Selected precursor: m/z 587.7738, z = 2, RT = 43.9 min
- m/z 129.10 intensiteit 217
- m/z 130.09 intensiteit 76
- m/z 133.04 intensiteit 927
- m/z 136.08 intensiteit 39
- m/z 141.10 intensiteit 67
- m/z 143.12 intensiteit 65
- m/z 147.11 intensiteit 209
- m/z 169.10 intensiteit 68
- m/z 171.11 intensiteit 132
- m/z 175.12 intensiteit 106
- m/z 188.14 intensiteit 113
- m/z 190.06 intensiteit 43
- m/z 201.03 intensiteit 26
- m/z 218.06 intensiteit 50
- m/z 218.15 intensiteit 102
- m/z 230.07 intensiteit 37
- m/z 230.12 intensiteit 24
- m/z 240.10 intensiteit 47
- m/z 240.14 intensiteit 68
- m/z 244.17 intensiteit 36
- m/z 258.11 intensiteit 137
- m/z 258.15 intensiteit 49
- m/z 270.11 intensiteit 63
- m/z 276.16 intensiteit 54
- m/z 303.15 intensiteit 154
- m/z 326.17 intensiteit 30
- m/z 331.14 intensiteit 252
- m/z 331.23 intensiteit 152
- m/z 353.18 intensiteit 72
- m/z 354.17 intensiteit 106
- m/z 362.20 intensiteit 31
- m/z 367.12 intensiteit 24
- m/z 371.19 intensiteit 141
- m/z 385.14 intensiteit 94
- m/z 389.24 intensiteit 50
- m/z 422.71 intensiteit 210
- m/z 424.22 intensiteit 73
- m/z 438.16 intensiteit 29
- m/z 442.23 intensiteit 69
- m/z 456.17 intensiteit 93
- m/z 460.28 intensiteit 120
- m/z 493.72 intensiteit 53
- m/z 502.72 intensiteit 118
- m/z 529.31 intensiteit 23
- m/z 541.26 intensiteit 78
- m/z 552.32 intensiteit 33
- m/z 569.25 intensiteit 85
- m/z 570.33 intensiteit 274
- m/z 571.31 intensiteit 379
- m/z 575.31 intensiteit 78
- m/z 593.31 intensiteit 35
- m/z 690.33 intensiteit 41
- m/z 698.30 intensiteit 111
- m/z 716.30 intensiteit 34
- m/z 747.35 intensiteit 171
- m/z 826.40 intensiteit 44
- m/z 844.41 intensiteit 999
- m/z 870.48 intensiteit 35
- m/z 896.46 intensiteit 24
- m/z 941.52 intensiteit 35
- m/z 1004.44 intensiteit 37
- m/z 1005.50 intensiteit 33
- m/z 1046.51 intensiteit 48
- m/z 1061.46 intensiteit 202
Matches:
- IGC(cam)PGDDALEK (firm)
Modifications: carbamidomethylation on C3; Elemental formula: C48H79N13O19S; Calculated mass: 1173.5336 Da; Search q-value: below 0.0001; Species: Bombyx mori; Stretches of unproven order: none
Matched peaks: y1 +K = 147.11 | y2 +E = 276.16 | y3 +L = 389.24 | y4 +A = 460.28 | y5 +D = 575.31 | y6 +D = 690.33 | y7 +G = 747.35 | y8 +P = 844.41 | y8^2+ = 422.71 | y9 +C(cam) = 1004.44 | y9^2+ = 502.72 | y10 +G = 1061.46 | b2 +IG = 171.11 | b3 +C(cam) = 331.14 | y1-H2O = 129.10 | y1-NH3 = 130.09 | y2-H2O = 258.15 | y8-H2O = 826.40 | y9-H2O^2+ = 493.72 | a2 = 143.12 | a3 = 303.15 | int. GC(cam)-CO = 190.06 | int. GC(cam) = 218.06 | int. PGD = 270.11 | int. PGDD = 385.14 | int. PGDDA = 456.17 | C(cam) immonium = 133.04

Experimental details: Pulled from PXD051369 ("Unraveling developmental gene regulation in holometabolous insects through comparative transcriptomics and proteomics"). Organism: Bombyx mori. Experimental condition: material: whole animal; time: pupa, day 3 post-pupation; stage: pupa. The proteins were cleaved with trypsin. MS/MS on Orbitrap Exploris 480, fragmentation by HCD.